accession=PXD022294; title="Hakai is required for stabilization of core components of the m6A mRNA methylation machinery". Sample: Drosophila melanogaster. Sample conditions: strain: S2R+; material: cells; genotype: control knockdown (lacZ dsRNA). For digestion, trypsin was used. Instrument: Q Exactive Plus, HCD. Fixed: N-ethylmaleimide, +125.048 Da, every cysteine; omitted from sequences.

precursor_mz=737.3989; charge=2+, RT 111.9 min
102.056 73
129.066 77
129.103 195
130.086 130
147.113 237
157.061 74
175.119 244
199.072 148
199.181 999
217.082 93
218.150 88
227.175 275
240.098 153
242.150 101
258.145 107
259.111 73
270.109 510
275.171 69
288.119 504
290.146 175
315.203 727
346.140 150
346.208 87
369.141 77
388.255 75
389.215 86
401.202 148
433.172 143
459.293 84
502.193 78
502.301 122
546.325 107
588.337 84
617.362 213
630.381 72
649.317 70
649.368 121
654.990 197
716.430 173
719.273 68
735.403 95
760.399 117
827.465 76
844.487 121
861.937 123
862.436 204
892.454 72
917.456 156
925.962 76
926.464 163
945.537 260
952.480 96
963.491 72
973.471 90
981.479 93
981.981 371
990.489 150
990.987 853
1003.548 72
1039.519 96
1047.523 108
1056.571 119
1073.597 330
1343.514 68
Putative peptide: DTAIQTQVASLQAK (almost certain)
PTMs: none | Calculated monoisotopic mass: 1472.7835 Da | Precursor error: -0.2 ppm | Share of listed intensity explained: 33% | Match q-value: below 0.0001 | From protein: Dynein heavy chain, cytoplasmic (Dhc64C, P37276) | Species: Drosophila melanogaster
Peak annotations: {"147.113": "y1+", "218.150": "y2+", "346.208": "y3+", "459.293": "y4+", "546.325": "y5+", "617.362": "y6+", "716.430": "y7+", "844.487": "y8+", "945.537": "y9+", "1073.597": "y10+", "217.082": "b2+", "288.119": "b3+", "401.202": "b4+", "129.103": "y1-H2O+", "130.086": "y1-NH3+", "827.465": "y8-NH3+", "1056.571": "y10-NH3+", "199.072": "b2-H2O+", "270.109": "b3-H2O+", "258.145": "VAS internal"}